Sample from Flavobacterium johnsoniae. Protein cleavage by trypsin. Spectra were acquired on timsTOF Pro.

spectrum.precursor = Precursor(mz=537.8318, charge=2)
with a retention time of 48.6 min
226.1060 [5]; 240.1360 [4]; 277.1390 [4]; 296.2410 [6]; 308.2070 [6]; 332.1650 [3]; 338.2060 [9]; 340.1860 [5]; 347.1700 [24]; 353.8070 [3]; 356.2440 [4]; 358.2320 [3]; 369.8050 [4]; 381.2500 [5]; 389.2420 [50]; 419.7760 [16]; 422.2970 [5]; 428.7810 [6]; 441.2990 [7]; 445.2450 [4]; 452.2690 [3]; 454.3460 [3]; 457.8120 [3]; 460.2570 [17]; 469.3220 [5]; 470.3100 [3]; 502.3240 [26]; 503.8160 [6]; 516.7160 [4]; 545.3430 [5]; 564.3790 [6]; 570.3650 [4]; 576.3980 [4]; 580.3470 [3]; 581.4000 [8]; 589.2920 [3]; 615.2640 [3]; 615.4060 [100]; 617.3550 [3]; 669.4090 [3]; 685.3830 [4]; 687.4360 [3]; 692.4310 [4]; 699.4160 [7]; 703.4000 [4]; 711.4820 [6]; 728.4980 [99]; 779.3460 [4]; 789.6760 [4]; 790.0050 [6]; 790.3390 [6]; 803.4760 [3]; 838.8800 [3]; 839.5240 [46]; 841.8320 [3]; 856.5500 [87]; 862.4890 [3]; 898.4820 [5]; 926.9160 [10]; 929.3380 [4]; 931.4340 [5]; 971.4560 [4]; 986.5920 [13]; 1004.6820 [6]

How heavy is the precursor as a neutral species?
Computed: 1073.649 Da. Method: (m/z − 1.00728) × 2.

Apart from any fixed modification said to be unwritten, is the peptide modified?
No reportable modification.

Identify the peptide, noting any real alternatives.
1. AFQLLLLEK [high, 99%]

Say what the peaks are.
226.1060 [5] ?; 240.1360 [4] ?; 277.1390 [4] ?; 296.2410 [6] ?; 308.2070 [6] y5^2+; 332.1650 [3] ?; 338.2060 [9] ?; 340.1860 [5] ?; 347.1700 [24] b3; 353.8070 [3] ?; 356.2440 [4] ?; 358.2320 [3] ?; 369.8050 [4] ?; 381.2500 [5] ?; 389.2420 [50] y3; 419.7760 [16] y7-18^2+; 422.2970 [5] ?; 428.7810 [6] y7^2+; 441.2990 [7] ?; 445.2450 [4] ?; 452.2690 [3] ?; 454.3460 [3] ?; 457.8120 [3] ?; 460.2570 [17] b4; 469.3220 [5] ?; 470.3100 [3] ?; 502.3240 [26] y4; 503.8160 [6] ?; 516.7160 [4] ?; 545.3430 [5] ?; 564.3790 [6] ?; 570.3650 [4] ?; 576.3980 [4] ?; 580.3470 [3] ?; 581.4000 [8] ?; 589.2920 [3] ?; 615.2640 [3] ?; 615.4060 [100] y5; 617.3550 [3] ?; 669.4090 [3] b6-17; 685.3830 [4] ?; 687.4360 [3] ?; 692.4310 [4] ?; 699.4160 [7] ?; 703.4000 [4] ?; 711.4820 [6] ?; 728.4980 [99] y6; 779.3460 [4] ?; 789.6760 [4] ?; 790.0050 [6] ?; 790.3390 [6] ?; 803.4760 [3] ?; 838.8800 [3] ?; 839.5240 [46] y7-17; 841.8320 [3] ?; 856.5500 [87] y7; 862.4890 [3] ?; 898.4820 [5] ?; 926.9160 [10] ?; 929.3380 [4] ?; 931.4340 [5] ?; 971.4560 [4] ?; 986.5920 [13] y8-17; 1004.6820 [6] ?

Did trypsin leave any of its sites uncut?
None present.

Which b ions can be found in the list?
b3 and b4.